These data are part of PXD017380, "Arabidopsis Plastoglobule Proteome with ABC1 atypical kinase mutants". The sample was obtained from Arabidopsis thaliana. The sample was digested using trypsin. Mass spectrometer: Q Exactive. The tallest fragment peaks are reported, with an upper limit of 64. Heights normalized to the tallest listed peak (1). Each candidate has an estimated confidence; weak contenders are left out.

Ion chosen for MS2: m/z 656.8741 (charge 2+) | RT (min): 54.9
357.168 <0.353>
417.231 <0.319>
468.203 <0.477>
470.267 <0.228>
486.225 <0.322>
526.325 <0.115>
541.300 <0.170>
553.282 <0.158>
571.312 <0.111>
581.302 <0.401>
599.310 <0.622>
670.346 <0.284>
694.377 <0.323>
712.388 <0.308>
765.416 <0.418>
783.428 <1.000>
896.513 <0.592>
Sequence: ELQDIIAILGLD, 0.90
Mods: none
Elemental formula: C59H101N13O20
Precursor mass error: +3.9 ppm
Explained intensity: 79%
Bond coverage: 5 of 11
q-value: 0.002
From protein: ATP synthase subunit beta, chloroplastic (atpB, P19366)
Position in protein: 400-411
Species: Arabidopsis thaliana
Peaks accounted for:
  417.231 y(4)
  468.203 b(4)-H2O
  486.225 b(4)
  571.312 a(5)
  581.302 b(5)-H2O
  599.310 b(5)
  694.377 b(6)-H2O
  712.388 b(6)
  765.416 b(7)-H2O
  783.428 b(7)
  896.513 b(8)